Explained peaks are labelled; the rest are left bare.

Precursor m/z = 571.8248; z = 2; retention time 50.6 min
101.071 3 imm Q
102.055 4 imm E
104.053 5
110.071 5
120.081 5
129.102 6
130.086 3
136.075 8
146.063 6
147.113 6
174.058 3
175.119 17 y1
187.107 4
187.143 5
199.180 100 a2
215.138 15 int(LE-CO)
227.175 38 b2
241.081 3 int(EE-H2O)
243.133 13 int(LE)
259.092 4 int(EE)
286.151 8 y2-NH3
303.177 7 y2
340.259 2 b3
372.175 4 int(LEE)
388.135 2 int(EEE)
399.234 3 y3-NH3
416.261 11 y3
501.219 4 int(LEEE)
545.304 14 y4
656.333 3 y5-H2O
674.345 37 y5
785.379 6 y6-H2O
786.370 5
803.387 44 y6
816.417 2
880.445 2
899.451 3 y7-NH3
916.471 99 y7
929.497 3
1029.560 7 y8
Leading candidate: LILEEEIQR (99%)
Calculated monoisotopic mass: 1141.6343 Da
Mass error: +0.7 ppm
Bonds covered: 8 of 8
Observed mass: 1141.635 Da

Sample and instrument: The biological material was derived from Drosophila melanogaster. The digest was prepared with trypsin. These are HCD spectra acquired on Q Exactive.